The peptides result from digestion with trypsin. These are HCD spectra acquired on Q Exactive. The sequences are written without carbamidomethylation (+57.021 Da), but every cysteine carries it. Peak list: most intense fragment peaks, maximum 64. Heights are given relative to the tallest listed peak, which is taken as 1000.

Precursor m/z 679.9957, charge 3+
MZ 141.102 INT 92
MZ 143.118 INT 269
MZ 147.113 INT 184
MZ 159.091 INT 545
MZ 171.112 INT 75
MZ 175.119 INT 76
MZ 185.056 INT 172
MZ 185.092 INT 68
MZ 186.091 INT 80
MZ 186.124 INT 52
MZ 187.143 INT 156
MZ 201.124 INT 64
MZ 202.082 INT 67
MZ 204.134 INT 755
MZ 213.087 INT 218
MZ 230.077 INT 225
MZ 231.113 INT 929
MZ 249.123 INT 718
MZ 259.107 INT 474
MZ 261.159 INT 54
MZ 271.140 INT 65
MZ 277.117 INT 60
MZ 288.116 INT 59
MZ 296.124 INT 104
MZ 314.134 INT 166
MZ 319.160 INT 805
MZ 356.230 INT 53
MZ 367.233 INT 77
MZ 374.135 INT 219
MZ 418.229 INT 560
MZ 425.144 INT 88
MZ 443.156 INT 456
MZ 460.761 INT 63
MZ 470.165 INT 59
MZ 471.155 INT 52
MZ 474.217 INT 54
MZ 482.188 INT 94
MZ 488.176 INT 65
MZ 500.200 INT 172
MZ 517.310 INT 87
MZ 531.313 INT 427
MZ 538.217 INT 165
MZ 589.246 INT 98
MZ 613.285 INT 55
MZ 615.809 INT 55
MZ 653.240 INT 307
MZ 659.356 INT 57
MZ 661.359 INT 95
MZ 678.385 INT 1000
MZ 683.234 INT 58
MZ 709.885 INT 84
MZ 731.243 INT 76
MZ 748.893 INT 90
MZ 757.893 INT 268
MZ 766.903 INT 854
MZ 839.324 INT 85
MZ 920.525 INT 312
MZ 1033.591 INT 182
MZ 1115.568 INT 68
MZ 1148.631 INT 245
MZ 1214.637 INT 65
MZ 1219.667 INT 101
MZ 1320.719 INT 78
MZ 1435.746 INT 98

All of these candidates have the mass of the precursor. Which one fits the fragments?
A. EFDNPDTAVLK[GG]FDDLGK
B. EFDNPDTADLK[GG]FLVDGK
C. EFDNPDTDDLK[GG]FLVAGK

Chosen: B (EFDNPDTADLK[GG]FLVDGK). Number of matched b and y ions: 8 for A, 16 for B and 7 for C.

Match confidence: 99%
Interpreted peaks: y1 (147.113), int PD-28 (185.092), y2-18 (186.124), int DN-28 (202.082), y2 (204.134), int PD (213.087), int DN (230.077), a2 (249.123), b2-18 (259.107), int FL (261.159), b2 (277.117), int DTA (288.116), int PDT-18 (296.124), int PDT (314.134), y3 (319.160), int LK[GG] (356.230), b3-18 (374.135), y4 (418.229), y7^2 (460.761), b4-18 (488.176), int PDTAD (500.200), y8^2 (517.310), y5 (531.313), int PDTADL (613.285), y6-17 (661.359), y6 (678.385), y13-18^2 (757.893), y13^2 (766.903), y7 (920.525), y8 (1033.591), y9 (1148.631), y10 (1219.667), y11 (1320.719), y12 (1435.746)